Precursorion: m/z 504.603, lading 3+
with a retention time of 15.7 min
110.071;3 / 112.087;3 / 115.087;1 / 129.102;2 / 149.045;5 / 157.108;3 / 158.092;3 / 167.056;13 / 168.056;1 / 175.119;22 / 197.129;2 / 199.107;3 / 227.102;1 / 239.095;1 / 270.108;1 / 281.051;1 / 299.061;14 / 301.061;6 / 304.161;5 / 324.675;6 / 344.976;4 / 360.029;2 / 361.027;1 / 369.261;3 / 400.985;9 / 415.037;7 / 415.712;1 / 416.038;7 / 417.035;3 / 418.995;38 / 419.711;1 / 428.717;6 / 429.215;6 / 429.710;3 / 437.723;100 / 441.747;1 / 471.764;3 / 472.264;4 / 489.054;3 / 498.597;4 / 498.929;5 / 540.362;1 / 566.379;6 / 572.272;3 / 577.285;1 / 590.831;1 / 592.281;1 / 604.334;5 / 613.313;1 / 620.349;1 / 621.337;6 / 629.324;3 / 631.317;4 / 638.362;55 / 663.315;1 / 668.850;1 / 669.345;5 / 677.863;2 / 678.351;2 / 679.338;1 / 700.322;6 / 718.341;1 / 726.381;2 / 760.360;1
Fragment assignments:
112.09	immonium R-NH3
157.11	y1-H2O
158.09	y1-NH3
175.12	y1
199.11	int(PE-CO)
227.10	int(PE)
270.11	int(PGD)
324.68	y5++
369.26	b3
428.72	y7-H2O++
429.22	y7-H2O++ isotope
437.72	y7++
498.60	precursor-H2O+++
498.93	precursor-NH3+++
572.27	y10++
620.35	b6-H2O
621.34	b6-NH3
631.32	y5-NH3
638.36	b6
669.35	b12++
678.35	y12++
700.32	int(PETTRD)
760.36	y6-NH3
Matches: {"RVIPGDPETTRDR": "90%"}
Molecular formula: C62H106N22O22
Bonds covered: 5 of 12
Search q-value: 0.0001
Source protein: LmbE-like protein (FRAAL5288, Q0RF30)
Observed mass: 1510.787 Da

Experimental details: The sample was obtained from Frankia alni ACN14a. Sample conditions: strain: ACN14a. Proteins were proteolysed with trypsin. Spectra were acquired on Q Exactive.